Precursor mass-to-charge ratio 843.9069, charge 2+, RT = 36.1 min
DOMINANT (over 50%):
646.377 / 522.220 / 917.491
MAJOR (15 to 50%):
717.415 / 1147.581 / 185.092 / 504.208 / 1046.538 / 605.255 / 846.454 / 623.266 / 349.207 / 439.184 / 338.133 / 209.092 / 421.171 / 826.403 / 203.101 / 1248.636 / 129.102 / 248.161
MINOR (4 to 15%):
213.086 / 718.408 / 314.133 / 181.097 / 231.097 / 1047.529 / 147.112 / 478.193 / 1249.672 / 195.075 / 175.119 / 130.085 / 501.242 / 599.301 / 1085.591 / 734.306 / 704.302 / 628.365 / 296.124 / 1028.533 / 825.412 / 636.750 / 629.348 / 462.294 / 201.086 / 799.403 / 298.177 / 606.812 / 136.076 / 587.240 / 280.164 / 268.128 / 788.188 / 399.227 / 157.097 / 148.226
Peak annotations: 646.38: y6+, 522.22: b5-H2O+, 917.49: y9+, 717.42: y7+, 1147.58: y11+, 185.09: int PS, 1046.54: y10+, 846.45: y8+, 623.27: b6-H2O+, 349.21: y3+, 439.18: b4+, 338.13: b3+, 209.09: b2+, 421.17: b4-H2O+, 203.10: int TT, 1248.64: y12+, 129.10: y1-H2O+, 248.16: y2+, 213.09: int ET-H2O, 181.10: a2+, 231.10: int ET, 147.11: y1+, 130.09: y1-NH3+, 628.37: y6-H2O+, 1028.53: y10-H2O+, 629.35: y6-NH3+, 462.29: y4+, 201.09: int EA, 298.18: int PSL, 280.16: int PSL-H2O, 157.10: int PS-CO
Best candidate: [Gln->pyro-Glu]-QPETTTEAEAPSLTTK
Certainty: confident, 99%
Not ruled out: none close
Mass error: -0.2 ppm | Intensity explained: 72% | Bonds covered: 13 of 15 | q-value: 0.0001 | Order not shown by the fragments: Q1-P2, P11-S12

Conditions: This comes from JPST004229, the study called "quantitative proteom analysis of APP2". organism=Arabidopsis thaliana. Digestion protease: trypsin. For these measurements the instrument was Orbitrap Exploris 480 and fragmentation was done by HCD.